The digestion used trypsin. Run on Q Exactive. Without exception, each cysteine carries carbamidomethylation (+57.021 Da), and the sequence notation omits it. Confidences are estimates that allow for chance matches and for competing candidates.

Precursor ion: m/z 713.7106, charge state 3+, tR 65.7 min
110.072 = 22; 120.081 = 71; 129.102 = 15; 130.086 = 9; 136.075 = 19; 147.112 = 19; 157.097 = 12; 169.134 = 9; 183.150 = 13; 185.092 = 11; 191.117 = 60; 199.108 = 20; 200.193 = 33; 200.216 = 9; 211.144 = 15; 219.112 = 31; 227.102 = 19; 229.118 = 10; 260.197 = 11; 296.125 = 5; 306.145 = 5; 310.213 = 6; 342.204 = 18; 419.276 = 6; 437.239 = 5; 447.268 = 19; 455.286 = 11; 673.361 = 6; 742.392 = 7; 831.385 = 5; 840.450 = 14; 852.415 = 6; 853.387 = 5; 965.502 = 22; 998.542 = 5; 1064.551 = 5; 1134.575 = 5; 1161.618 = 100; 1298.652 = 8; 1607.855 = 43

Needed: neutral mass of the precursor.
The expression (m/z − 1.00728) × 3 evaluates to 2138.110 Da.

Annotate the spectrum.
147.112 y1 +K
260.197 y2 +I
852.415 y7
965.502 y8 +L
1064.551 y9 +V
1161.618 y10 +P
1298.652 y11 +H
1607.855 y14 +PIV
219.112 b2 +AF
306.145 b3 +S
129.102 y1-18
130.086 y1-17
191.117 a2
157.097 internal SP-28
183.150 internal PI-28
185.092 internal SP
199.108 internal PE-28
211.144 internal PI
227.102 internal PE
229.118 internal LD
310.213 internal PIV
437.239 internal PEPI
447.268 internal PIVH
673.361 internal PEPIVH
110.072 Imm-H
120.081 Imm-F
136.075 Imm-Y

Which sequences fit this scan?
AFSPEPIVHPVLDQYDAIK 0.99